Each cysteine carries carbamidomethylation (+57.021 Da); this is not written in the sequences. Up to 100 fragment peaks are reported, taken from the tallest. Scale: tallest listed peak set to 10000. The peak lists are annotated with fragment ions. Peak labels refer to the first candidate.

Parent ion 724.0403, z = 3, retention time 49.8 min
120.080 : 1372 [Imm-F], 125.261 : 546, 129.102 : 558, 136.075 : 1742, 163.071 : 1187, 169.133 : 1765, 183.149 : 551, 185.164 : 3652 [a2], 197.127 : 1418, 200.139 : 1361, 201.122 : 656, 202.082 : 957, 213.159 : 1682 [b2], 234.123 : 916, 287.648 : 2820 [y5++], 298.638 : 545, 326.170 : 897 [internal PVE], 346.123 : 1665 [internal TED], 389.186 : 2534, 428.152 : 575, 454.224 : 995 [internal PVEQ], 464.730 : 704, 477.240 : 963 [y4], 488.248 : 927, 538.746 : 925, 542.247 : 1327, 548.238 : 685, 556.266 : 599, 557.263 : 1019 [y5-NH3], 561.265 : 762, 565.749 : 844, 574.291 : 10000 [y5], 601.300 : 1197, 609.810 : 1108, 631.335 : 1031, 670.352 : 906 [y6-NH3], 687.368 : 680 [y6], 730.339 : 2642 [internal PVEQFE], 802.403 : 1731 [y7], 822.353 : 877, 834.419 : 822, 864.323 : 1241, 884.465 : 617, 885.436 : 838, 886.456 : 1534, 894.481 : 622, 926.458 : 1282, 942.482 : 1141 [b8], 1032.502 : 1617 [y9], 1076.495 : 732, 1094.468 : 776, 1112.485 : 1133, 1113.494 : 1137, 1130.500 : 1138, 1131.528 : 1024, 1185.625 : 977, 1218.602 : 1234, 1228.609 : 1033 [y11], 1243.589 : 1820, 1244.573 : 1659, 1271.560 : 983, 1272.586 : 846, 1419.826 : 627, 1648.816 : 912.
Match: VIPVEQFEPVTEDIPTSNR (90%)
Modified residues: none; Formula: C96H152N24O33; Bond coverage: 7 of 18; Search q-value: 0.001; Organism: Caenorhabditis elegans; Order taken from the database: V1-I2, P3-E8, P9-V10, T11-E12, T16-R19

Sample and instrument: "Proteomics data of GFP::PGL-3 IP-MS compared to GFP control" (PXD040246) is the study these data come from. Sample source (organism): Caenorhabditis elegans. Sample conditions: material: embryos; treatment: heat stress (26 °C); extract: GFP-Trap immunoprecipitation. Enzyme: trypsin. For these measurements the instrument was Orbitrap Exploris 480 and fragmentation was done by HCD.